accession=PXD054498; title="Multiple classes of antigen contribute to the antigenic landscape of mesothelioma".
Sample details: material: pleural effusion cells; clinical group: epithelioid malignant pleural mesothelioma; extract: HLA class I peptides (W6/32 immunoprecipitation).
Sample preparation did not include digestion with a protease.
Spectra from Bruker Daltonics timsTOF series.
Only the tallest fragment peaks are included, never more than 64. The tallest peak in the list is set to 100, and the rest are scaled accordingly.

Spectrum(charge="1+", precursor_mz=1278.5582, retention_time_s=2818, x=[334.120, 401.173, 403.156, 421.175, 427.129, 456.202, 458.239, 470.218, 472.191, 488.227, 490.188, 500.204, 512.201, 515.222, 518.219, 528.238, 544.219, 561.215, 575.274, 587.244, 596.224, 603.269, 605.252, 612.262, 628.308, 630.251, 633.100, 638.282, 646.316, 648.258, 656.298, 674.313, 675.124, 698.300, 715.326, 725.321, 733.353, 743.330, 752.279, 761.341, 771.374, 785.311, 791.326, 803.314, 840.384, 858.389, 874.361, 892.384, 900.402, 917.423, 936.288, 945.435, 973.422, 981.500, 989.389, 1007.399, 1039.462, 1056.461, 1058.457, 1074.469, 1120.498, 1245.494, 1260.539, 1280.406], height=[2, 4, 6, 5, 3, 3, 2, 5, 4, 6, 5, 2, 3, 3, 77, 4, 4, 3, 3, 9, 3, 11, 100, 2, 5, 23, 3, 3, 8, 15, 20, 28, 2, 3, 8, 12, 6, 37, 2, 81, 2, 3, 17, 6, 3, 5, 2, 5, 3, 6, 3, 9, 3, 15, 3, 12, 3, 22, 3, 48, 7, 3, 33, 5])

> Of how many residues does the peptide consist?
Number of residues: 11.

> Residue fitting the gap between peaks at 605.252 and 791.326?
The observed gap, 186.074, agrees with the residue mass of tryptophan (W), 186.079.

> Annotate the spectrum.
ion	m/z
y3-H2O	403.156
y3	421.175
b5-H2O	470.218
b5	488.227
int(DTWS)	490.188
y4-H2O	500.204
y4	518.219
y5-H2O	587.244
y5	605.252
a6	646.316
b6-H2O	656.298
b6	674.313
a7	733.353
b7-H2O	743.330
b7	761.341
y6	791.326
b8-H2O	840.384
b8	858.389
y7-H2O	874.361
y7	892.384
a9	917.423
b9	945.435
y8-H2O	989.389
y8	1007.399
b10-H2O	1056.461
b10	1074.469
y9	1120.498
parent-H2O	1260.539

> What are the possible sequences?
SAIDTWSPSEW, 99%